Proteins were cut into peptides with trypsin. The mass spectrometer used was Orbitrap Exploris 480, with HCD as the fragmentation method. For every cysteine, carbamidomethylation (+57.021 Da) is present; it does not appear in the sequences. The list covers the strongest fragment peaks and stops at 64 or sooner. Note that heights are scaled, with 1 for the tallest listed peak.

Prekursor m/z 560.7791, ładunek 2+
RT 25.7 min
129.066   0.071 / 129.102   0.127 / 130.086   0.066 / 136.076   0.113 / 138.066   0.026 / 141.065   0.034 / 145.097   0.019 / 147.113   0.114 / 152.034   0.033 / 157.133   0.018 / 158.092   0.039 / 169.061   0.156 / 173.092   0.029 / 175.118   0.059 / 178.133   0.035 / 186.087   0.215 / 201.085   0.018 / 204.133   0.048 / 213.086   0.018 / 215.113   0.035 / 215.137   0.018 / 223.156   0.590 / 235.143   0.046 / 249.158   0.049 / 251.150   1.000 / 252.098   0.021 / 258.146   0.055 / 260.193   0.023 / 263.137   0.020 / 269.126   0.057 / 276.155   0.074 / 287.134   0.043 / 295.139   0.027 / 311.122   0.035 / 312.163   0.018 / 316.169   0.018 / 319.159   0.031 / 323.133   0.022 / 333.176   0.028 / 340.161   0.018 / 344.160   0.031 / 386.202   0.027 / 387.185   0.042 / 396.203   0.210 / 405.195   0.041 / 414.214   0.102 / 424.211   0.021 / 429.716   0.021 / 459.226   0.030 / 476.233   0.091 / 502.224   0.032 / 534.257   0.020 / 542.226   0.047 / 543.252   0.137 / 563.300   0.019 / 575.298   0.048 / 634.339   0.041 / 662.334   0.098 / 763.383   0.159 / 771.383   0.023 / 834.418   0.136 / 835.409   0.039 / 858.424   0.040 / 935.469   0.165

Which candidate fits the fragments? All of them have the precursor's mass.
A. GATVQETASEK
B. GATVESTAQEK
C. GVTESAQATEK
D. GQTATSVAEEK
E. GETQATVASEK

Answer: D

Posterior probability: 0.99
Labelled peaks:
186.087  b2
935.469  y9
763.383  y7
169.061  b2-NH3
834.418  y8
129.102  y1-H2O
147.113  y1
662.334  y6
476.233  y4
276.155  y2
130.086  y1-NH3
269.126  b3-H2O
258.146  y2-H2O
575.298  y5
287.134  b3
387.185  y3-H2O
405.195  y3
158.092  a2
340.161  b4-H2O